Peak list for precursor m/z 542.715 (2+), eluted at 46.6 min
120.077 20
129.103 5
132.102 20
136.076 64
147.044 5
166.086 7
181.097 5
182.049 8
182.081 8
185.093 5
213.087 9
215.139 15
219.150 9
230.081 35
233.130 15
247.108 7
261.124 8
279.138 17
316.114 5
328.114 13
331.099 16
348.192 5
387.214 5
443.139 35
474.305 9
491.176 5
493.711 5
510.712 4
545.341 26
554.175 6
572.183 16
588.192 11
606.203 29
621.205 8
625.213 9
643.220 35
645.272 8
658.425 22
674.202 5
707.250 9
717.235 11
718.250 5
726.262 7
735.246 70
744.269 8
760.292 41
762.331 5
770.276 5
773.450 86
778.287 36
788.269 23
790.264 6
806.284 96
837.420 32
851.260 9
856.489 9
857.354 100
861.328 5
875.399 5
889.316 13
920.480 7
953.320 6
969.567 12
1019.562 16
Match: YPDDDEAM[+15.9949]L
ID confidence: high, 99%
Molecular formula: C45H65N9O20S | Calculated monoisotopic mass: 1083.4067 Da | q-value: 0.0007 | Protein match: Ankyrin repeat and LEM domain-containing protein 2 (ANKLE2, Q86XL3) | Protein positions: 384-392 | Order taken from the database: Y1-P2
Interpreted peaks:
132.102 y1
279.138 y2
261.124 b2
491.176 b4
606.203 b5
735.246 b6
806.284 b7
953.320 b8
215.139 y2-64
645.272 y6-64
857.354 y8-64
588.192 b5-18
717.235 b6-18
788.269 b7-18
889.316 b8-64
233.130 a2
707.250 a6
778.287 a7
510.712 precursor-64^2+
316.114 int(DEA)
328.114 int(PDD)
443.139 int(PDDD)
572.183 int(PDDDE)
643.220 int(PDDDEA)
136.076 Imm-Y

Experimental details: Species sampled: Homo sapiens. Conditions of this sample: strain: C1R.B*35:01; material: B-lymphoblastoid cells; genotype: transfected with HLA-B*35:01; treatment: uninfected; extract: HLA class I peptides immunopurified with W6/32 antibody; fraction: pool 6. Digestion: none; peptides measured without protease treatment. Tandem mass spectra were obtained on Q Exactive.